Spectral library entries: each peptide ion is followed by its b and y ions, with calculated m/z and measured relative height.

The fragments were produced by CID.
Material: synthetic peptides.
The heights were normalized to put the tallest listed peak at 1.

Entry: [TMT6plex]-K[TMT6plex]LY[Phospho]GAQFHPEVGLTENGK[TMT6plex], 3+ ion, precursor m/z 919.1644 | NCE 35
mz 338.695 abund 0.030 = y4++
mz 376.276 abund 0.220 = y1+
mz 433.297 abund 0.070 = y2+
mz 445.761 abund 0.010 = y6++
mz 474.272 abund 0.120 = y7++
mz 500.785 abund 0.030 = b4++
mz 523.806 abund 0.030 = y8++
mz 536.304 abund 0.020 = b5++
mz 547.340 abund 0.140 = y3+
mz 587.428 abund 0.100 = b1+
mz 588.327 abund 0.200 = y9++
mz 600.333 abund 0.220 = b6++
mz 636.854 abund 0.100 = y10++
mz 673.867 abund 0.240 = b7++
mz 676.383 abund 0.190 = y4+
mz 700.512 abund 0.040 = b2+
mz 705.383 abund 0.110 = y11++
mz 742.397 abund 1.000 = b8++
mz 777.430 abund 0.210 = y5+
mz 778.917 abund 0.160 = y12++
mz 790.923 abund 0.050 = b9++
mz 842.946 abund 0.170 = y13++
mz 855.444 abund 0.710 = b10++
mz 878.465 abund 0.470 = y14++
mz 890.514 abund 0.210 = y6+
mz 904.979 abund 0.310 = b11++
mz 906.976 abund 0.270 = y15++
mz 933.489 abund 0.160 = b12++
mz 943.542 abund 0.010 = b3+
mz 947.536 abund 0.480 = y7+
mz 990.031 abund 0.110 = b13++
mz 1000.563 abund 0.030 = b4+
mz 1028.491 abund 0.100 = y16++
mz 1040.555 abund 0.090 = b14++
mz 1046.604 abund 0.190 = y8+
mz 1071.600 abund 0.080 = b5+
mz 1085.033 abund 0.100 = y17++
mz 1105.077 abund 0.090 = b15++
mz 1162.098 abund 0.040 = b16++
mz 1175.647 abund 0.060 = y9+
mz 1190.609 abund 0.050 = b17++
mz 1199.659 abund 0.120 = b6+
mz 1272.700 abund 0.890 = y10+
mz 1346.727 abund 0.150 = b7+
mz 1409.759 abund 0.030 = y11+
mz 1483.786 abund 0.140 = b8+
mz 1556.827 abund 0.020 = y12+
mz 1580.839 abund 0.010 = b9+
mz 1684.886 abund 0.010 = y13+

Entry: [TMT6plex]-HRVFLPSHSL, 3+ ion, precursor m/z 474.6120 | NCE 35
mz 219.134 abund 0.180 = y2+
mz 262.169 abund 0.051 = b2++
mz 327.184 abund 0.026 = y6++
mz 385.237 abund 0.026 = b4++
mz 441.779 abund 0.103 = b5++
mz 443.225 abund 0.026 = y4+
mz 490.306 abund 0.051 = b6++
mz 533.822 abund 0.436 = b7++
mz 540.278 abund 0.026 = y5+
mz 602.351 abund 1.000 = b8++
mz 645.867 abund 0.154 = b9++

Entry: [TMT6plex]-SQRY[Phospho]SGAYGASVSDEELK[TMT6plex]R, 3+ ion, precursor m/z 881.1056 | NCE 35
mz 301.185 abund 0.010 = b3++
mz 317.202 abund 0.010 = b1+
mz 323.234 abund 0.040 = y3++
mz 387.755 abund 0.160 = y4++
mz 422.699 abund 0.110 = b4++
mz 445.261 abund 0.050 = b2+
mz 452.277 abund 1.000 = y5++
mz 466.215 abund 0.020 = b5++
mz 494.726 abund 0.010 = b6++
mz 509.790 abund 0.060 = y6++
mz 530.245 abund 0.100 = b7++
mz 532.377 abund 0.030 = y2+
mz 553.306 abund 0.090 = y7++
mz 601.362 abund 0.100 = b3+
mz 602.840 abund 0.070 = y8++
mz 611.776 abund 0.080 = b8++
mz 640.287 abund 0.110 = b9++
mz 645.461 abund 0.100 = y3+
mz 646.356 abund 0.220 = y9++
mz 675.806 abund 0.160 = b10++
mz 681.875 abund 0.050 = y10++
mz 710.386 abund 0.390 = y11++
mz 719.322 abund 0.060 = b11++
mz 768.856 abund 0.090 = b12++
mz 774.503 abund 0.070 = y4+
mz 791.917 abund 0.130 = y12++
mz 827.436 abund 0.350 = y13++
mz 844.392 abund 0.200 = b4+
mz 855.947 abund 0.420 = y14++
mz 869.885 abund 0.450 = b14++
mz 899.463 abund 0.060 = y15++
mz 903.546 abund 0.320 = y5+
mz 931.424 abund 0.060 = b5+
mz 934.407 abund 0.050 = b15++
mz 988.445 abund 0.010 = b6+
mz 998.928 abund 0.030 = b16++
mz 1018.573 abund 0.060 = y6+
mz 1020.977 abund 0.040 = y16++
mz 1059.482 abund 0.070 = b7+
mz 1099.028 abund 0.070 = y17++
mz 1105.605 abund 0.250 = y7+
mz 1204.673 abund 0.050 = y8+
mz 1222.546 abund 0.070 = b8+
mz 1234.099 abund 0.290 = b18++
mz 1279.567 abund 0.020 = b9+
mz 1291.706 abund 0.040 = y9+
mz 1350.604 abund 0.040 = b10+
mz 1362.743 abund 0.030 = y10+
mz 1419.764 abund 0.050 = y11+
mz 1437.636 abund 0.020 = b11+
mz 1582.827 abund 0.010 = y12+
mz 1623.737 abund 0.020 = b13+
mz 1738.764 abund 0.210 = b14+
mz 1797.918 abund 0.010 = y15+
mz 1867.806 abund 0.010 = b15+
mz 1996.849 abund 0.020 = b16+

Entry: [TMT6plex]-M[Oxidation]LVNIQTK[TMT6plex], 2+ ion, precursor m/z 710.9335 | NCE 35
mz 359.737 abund 0.010 = y4++
mz 376.276 abund 0.390 = y1+
mz 377.206 abund 0.290 = b1+
mz 416.758 abund 0.010 = y5++
mz 477.323 abund 0.400 = y2+
mz 490.290 abund 0.210 = b2+
mz 522.834 abund 0.020 = y7++
mz 589.358 abund 0.390 = b3+
mz 605.382 abund 0.630 = y3+
mz 703.401 abund 0.190 = b4+
mz 718.466 abund 0.250 = y4+
mz 816.485 abund 0.440 = b5+
mz 832.509 abund 1.000 = y5+
mz 931.577 abund 0.450 = y6+
mz 944.544 abund 0.310 = b6+
mz 1044.661 abund 0.460 = y7+
mz 1045.591 abund 0.140 = b7+

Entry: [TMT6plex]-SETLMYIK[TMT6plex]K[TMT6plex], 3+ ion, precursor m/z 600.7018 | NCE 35
mz 317.202 abund 0.110 = b1+
mz 367.270 abund 0.200 = y2++
mz 376.276 abund 0.590 = y1+
mz 423.812 abund 0.300 = y3++
mz 446.245 abund 0.400 = b2+
mz 505.344 abund 0.630 = y4++
mz 547.292 abund 0.260 = b3+
mz 570.864 abund 0.640 = y5++
mz 627.406 abund 0.330 = y6++
mz 660.377 abund 0.450 = b4+
mz 677.930 abund 1.000 = y7++
mz 712.915 abund 0.770 = b8++
mz 733.534 abund 0.470 = y2+
mz 742.452 abund 0.380 = y8++
mz 791.417 abund 0.580 = b5+
mz 846.618 abund 0.190 = y3+
mz 954.480 abund 0.290 = b6+
mz 1009.681 abund 0.130 = y4+
mz 1067.564 abund 0.150 = b7+
mz 1140.722 abund 0.090 = y5+
mz 1253.806 abund 0.030 = y6+

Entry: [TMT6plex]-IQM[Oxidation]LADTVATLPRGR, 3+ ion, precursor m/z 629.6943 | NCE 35
mz 485.294 abund 1.000 = y4+
mz 770.463 abund 0.167 = y7+
mz 917.496 abund 0.167 = b6+

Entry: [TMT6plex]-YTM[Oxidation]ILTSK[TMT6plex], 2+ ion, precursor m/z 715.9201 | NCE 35
mz 376.276 abund 0.540 = y1+
mz 393.234 abund 0.610 = b1+
mz 463.308 abund 0.660 = y2+
mz 494.281 abund 0.390 = b2+
mz 519.807 abund 0.020 = y7++
mz 564.355 abund 1.000 = y3+
mz 641.317 abund 0.390 = b3+
mz 677.440 abund 0.990 = y4+
mz 754.401 abund 0.350 = b4+
mz 790.524 abund 0.530 = y5+
mz 867.485 abund 0.420 = b5+
mz 937.559 abund 0.200 = y6+
mz 968.532 abund 0.220 = b6+
mz 1038.607 abund 0.390 = y7+
mz 1055.564 abund 0.140 = b7+

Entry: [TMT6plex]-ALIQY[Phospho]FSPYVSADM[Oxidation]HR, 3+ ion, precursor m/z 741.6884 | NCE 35
mz 230.110 abund 0.080 = y3++
mz 287.624 abund 0.010 = y4++
mz 301.207 abund 0.050 = b1+
mz 312.178 abund 0.030 = y2+
mz 323.142 abund 0.010 = y5++
mz 366.658 abund 0.080 = y6++
mz 414.291 abund 0.130 = b2+
mz 416.193 abund 0.110 = y7++
mz 459.213 abund 0.140 = y3+
mz 497.724 abund 0.050 = y8++
mz 527.375 abund 0.270 = b3+
mz 546.251 abund 1.000 = y9++
mz 574.240 abund 0.160 = y4+
mz 589.767 abund 0.240 = y10++
mz 645.277 abund 0.240 = y5+
mz 655.434 abund 0.470 = b4+
mz 663.301 abund 0.110 = y11++
mz 732.309 abund 0.730 = y6+
mz 784.816 abund 0.050 = y12++
mz 831.378 abund 0.370 = y7+
mz 848.845 abund 0.040 = y13++
mz 898.464 abund 0.340 = b5+
mz 905.387 abund 0.030 = y14++
mz 961.929 abund 0.050 = y15++
mz 994.441 abund 0.160 = y8+
mz 1024.973 abund 0.140 = b15++
mz 1045.532 abund 0.330 = b6+
mz 1091.494 abund 0.460 = y9+
mz 1132.564 abund 0.700 = b7+
mz 1178.526 abund 0.110 = y10+
mz 1229.617 abund 0.010 = b8+
mz 1325.594 abund 0.050 = y11+
mz 1392.680 abund 0.070 = b9+
mz 1491.749 abund 0.040 = b10+

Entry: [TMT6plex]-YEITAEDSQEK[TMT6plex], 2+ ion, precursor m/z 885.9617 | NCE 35
mz 376.276 abund 0.330 = y1+
mz 393.234 abund 0.140 = b1+
mz 505.318 abund 0.180 = y2+
mz 522.276 abund 0.500 = b2+
mz 633.377 abund 0.040 = y3+
mz 635.360 abund 0.310 = b3+
mz 689.849 abund 0.030 = y10++
mz 720.409 abund 1.000 = y4+
mz 736.408 abund 0.220 = b4+
mz 807.445 abund 0.330 = b5+
mz 835.436 abund 0.310 = y5+
mz 936.488 abund 0.250 = b6+
mz 964.478 abund 0.190 = y6+
mz 1035.516 abund 0.230 = y7+
mz 1051.515 abund 0.700 = b7+
mz 1136.563 abund 0.460 = y8+
mz 1138.547 abund 0.100 = b8+
mz 1249.647 abund 0.280 = y9+
mz 1266.605 abund 0.090 = b9+
mz 1378.690 abund 0.170 = y10+
mz 1395.648 abund 0.180 = b10+

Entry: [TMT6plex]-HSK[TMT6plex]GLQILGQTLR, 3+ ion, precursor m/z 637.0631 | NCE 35
mz 287.669 abund 0.010 = y5++
mz 288.203 abund 0.040 = y2+
mz 344.211 abund 0.010 = y6++
mz 367.229 abund 0.150 = b1+
mz 389.251 abund 0.030 = y3+
mz 400.753 abund 0.030 = y7++
mz 406.263 abund 0.150 = b3++
mz 434.774 abund 0.180 = b4++
mz 454.261 abund 0.050 = b2+
mz 464.782 abund 0.040 = y8++
mz 491.316 abund 0.400 = b5++
mz 517.309 abund 0.040 = y4+
mz 521.324 abund 0.040 = y9++
mz 549.835 abund 0.040 = y10++
mz 555.345 abund 1.000 = b6++
mz 574.331 abund 0.320 = y5+
mz 611.887 abund 0.740 = b7++
mz 668.429 abund 0.290 = b8++
mz 687.415 abund 0.340 = y6+
mz 696.940 abund 0.110 = b9++
mz 728.464 abund 0.200 = y11++
mz 760.969 abund 0.350 = b10++
mz 771.980 abund 0.900 = y12++
mz 800.499 abund 0.270 = y7+
mz 811.519 abund 0.220 = b3+
mz 868.035 abund 0.270 = b12++
mz 868.541 abund 0.310 = b4+
mz 928.557 abund 0.200 = y8+
mz 981.625 abund 0.020 = b5+
mz 1041.641 abund 0.040 = y9+
mz 1098.663 abund 0.100 = y10+
mz 1222.767 abund 0.010 = b7+

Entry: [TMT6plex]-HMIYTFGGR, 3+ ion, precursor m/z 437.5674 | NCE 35
mz 175.119 abund 0.100 = y1+
mz 218.619 abund 0.050 = y4++
mz 232.140 abund 0.033 = y2+
mz 249.638 abund 0.183 = b2++
mz 269.143 abund 0.100 = y5++
mz 289.162 abund 0.483 = y3+
mz 306.180 abund 0.683 = b3++
mz 350.674 abund 0.283 = y6++
mz 367.229 abund 0.683 = b1+
mz 387.712 abund 0.500 = b4++
mz 407.216 abund 0.050 = y7++
mz 472.737 abund 0.050 = y8++
mz 498.270 abund 0.783 = b2+
mz 511.770 abund 0.050 = b6++
mz 537.278 abund 0.850 = y5+
mz 540.281 abund 0.733 = b7++
mz 611.354 abund 0.766 = b3+
mz 700.341 abund 1.000 = y6+
mz 774.417 abund 0.117 = b4+
mz 813.425 abund 0.033 = y7+
mz 875.465 abund 0.033 = b5+

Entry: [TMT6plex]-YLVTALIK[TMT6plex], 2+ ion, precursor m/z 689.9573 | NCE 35
mz 376.276 abund 0.620 = y1+
mz 393.234 abund 0.610 = b1+
mz 489.360 abund 0.500 = y2+
mz 506.318 abund 0.860 = b2+
mz 602.444 abund 0.470 = y3+
mz 605.386 abund 0.810 = b3+
mz 673.481 abund 0.470 = y4+
mz 706.434 abund 0.260 = b4+
mz 774.529 abund 1.000 = y5+
mz 777.471 abund 0.350 = b5+
mz 873.597 abund 0.800 = y6+
mz 890.555 abund 0.490 = b6+
mz 986.681 abund 0.440 = y7+
mz 1003.639 abund 0.290 = b7+

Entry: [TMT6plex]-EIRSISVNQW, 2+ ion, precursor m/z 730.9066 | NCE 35
mz 333.156 abund 0.020 = y2+
mz 359.213 abund 0.140 = b1+
mz 414.761 abund 0.030 = b5++
mz 447.199 abund 0.040 = y3+
mz 458.277 abund 0.060 = b6++
mz 472.297 abund 0.060 = b2+
mz 495.262 abund 0.010 = y8++
mz 507.811 abund 0.080 = b7++
mz 546.267 abund 0.010 = y4+
mz 564.832 abund 0.270 = b8++
mz 628.398 abund 1.000 = b3+
mz 633.299 abund 0.020 = y5+
mz 715.430 abund 0.080 = b4+
mz 828.514 abund 0.120 = b5+
mz 915.546 abund 0.070 = b6+
mz 989.516 abund 0.060 = y8+
mz 1014.615 abund 0.190 = b7+
mz 1102.600 abund 0.190 = y9+
mz 1128.657 abund 0.220 = b8+
mz 1256.716 abund 0.070 = b9+

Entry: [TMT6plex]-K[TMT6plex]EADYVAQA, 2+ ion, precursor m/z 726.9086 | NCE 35
mz 289.151 abund 0.010 = y3+
mz 451.771 abund 0.610 = b4++
mz 533.303 abund 0.140 = b5++
mz 551.282 abund 0.020 = y5+
mz 582.837 abund 0.330 = b6++
mz 587.428 abund 0.020 = b1+
mz 618.355 abund 0.350 = b7++
mz 682.385 abund 1.000 = b8++
mz 716.471 abund 0.010 = b2+
mz 787.508 abund 0.010 = b3+
mz 902.535 abund 0.110 = b4+
mz 1065.598 abund 0.050 = b5+
mz 1164.667 abund 0.100 = b6+
mz 1235.704 abund 0.110 = b7+